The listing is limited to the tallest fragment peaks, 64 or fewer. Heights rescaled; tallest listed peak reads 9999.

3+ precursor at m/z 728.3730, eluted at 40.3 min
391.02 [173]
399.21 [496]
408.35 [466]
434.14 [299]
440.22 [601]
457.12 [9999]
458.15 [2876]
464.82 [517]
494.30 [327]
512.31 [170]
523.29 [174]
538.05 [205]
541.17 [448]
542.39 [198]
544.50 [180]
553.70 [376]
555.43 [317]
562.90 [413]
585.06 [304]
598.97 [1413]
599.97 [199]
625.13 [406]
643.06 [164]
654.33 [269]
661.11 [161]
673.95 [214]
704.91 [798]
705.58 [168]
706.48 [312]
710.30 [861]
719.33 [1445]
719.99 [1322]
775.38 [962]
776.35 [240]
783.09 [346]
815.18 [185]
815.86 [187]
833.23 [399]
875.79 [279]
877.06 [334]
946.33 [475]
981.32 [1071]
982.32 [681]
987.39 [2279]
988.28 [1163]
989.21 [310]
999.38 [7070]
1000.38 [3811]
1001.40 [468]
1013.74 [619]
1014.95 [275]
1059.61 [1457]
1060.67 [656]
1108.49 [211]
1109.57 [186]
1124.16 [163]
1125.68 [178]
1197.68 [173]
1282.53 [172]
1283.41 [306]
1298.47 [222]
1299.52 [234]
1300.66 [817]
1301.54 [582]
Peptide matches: {"[TMTpro]-EPNSTILHPN[Deamidated]GGTEQGAR": 0.55}
Fragment matches: {"y8": 775.38, "y10": 987.39, "y10^2+": 494.30, "y11^2+": 562.90, "b1": 434.14, "b5": 833.23, "b6": 946.33, "b7": 1059.61, "b8^2+": 598.97, "b10^2+": 704.91, "b14^2+": 877.06, "y8 iso1": 776.35, "y10 iso1": 988.28, "b7 iso1": 1060.67}

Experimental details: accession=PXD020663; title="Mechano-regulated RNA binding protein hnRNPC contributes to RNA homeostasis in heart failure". Species: Homo sapiens. Proteins were digested with trypsin. Acquired on Orbitrap Fusion Lumos with CID. Fragments were measured at unit resolution, so match them within 0.5 m/z.